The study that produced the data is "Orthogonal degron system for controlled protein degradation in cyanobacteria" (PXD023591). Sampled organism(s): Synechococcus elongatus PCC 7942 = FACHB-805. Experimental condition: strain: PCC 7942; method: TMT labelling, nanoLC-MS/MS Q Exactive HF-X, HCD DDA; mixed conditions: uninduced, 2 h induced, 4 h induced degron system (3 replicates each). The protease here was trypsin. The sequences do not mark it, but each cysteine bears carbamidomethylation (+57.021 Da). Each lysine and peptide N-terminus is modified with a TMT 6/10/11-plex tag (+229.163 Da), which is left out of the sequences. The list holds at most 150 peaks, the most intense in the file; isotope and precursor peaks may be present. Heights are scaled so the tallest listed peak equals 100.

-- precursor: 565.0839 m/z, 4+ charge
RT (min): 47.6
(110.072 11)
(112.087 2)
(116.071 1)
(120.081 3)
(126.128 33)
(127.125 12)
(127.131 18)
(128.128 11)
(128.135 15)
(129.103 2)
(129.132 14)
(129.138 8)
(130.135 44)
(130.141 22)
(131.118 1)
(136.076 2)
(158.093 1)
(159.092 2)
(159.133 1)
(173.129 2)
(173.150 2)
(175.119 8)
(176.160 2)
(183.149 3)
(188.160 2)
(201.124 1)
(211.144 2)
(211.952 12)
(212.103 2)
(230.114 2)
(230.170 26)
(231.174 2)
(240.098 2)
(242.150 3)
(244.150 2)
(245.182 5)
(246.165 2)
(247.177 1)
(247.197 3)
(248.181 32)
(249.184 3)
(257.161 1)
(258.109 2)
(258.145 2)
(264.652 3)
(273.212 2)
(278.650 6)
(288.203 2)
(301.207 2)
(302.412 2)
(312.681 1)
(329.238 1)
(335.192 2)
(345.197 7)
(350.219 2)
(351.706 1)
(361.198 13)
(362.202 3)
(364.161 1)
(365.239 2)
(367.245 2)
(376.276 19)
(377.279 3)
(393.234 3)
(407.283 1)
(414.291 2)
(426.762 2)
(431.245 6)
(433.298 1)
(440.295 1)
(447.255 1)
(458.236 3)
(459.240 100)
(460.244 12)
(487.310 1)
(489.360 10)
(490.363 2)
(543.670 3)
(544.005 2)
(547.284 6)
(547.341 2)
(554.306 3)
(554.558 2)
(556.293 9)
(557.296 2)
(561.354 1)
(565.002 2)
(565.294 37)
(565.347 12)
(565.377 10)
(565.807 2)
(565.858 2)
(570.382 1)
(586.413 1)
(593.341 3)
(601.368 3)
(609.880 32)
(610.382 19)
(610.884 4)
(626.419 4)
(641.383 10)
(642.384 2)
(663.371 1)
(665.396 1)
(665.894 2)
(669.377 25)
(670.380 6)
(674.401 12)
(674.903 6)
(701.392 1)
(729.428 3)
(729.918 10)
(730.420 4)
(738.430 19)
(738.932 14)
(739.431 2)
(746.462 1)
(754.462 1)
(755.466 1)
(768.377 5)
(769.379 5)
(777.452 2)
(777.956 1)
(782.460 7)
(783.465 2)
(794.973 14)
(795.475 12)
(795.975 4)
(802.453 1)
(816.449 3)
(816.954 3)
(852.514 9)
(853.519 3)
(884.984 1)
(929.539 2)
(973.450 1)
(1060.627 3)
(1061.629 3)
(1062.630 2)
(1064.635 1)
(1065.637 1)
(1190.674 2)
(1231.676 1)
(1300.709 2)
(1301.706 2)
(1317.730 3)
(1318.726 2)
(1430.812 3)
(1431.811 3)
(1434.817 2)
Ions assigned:
110.072 Imm-H
112.087 Imm-R-NH3
126.128 reporter ion
127.125 reporter ion
127.131 reporter ion
128.128 reporter ion
128.135 reporter ion
129.132 reporter ion
129.138 reporter ion
130.135 reporter ion
130.141 reporter ion
183.149 int PL-CO
211.144 int PL
212.103 int NP
230.114 int QE-CO
230.170 tag ion
231.174 tag ion isotope
240.098 int QE-H2O
242.150 int LQ
245.182 y2²⁺
258.109 int QE
345.197 b1
364.161 int PEH
367.245 int PLR
376.276 y1
377.279 y1 isotope
426.762 y5²⁺
431.245 a2
459.240 b2
460.244 b2 isotope
489.360 y2
490.363 y2 isotope
556.293 b3
557.296 b3 isotope
561.354 y7²⁺
593.341 int PLRPE
601.368 y8-NH3²⁺
609.880 y8²⁺
610.382 y8²⁺ isotope
610.884 y8²⁺ 2nd isotope
626.419 y3
641.383 a4
642.384 a4 isotope
665.396 y9-H2O²⁺
665.894 y9-NH3²⁺
669.377 b4
670.380 b4 isotope
674.401 y9²⁺
674.903 y9²⁺ isotope
729.428 y10-H2O²⁺
729.918 y10-NH3²⁺
730.420 y10-NH3²⁺ isotope
738.430 y10²⁺
738.932 y10²⁺ isotope
739.431 y10²⁺ 2nd isotope
754.462 a5
755.466 a5 isotope
782.460 b5
783.465 b5 isotope
794.973 y11²⁺
795.475 y11²⁺ isotope
795.975 y11²⁺ 2nd isotope
816.449 b12²⁺
816.954 b12²⁺ isotope
852.514 y5
853.519 y5 isotope
884.984 b13²⁺
Sequence: DNPLLQEPLRPEHIK, 99%
PTMs: only the fixed ones | Chemical formula: C96[13C]8H171N25[15N]2O28 | Calculated mass: 2256.2996 Da | Neutral mass: 2256.306 Da | Order not fixed by the main ion series: L9-R10, P11-E12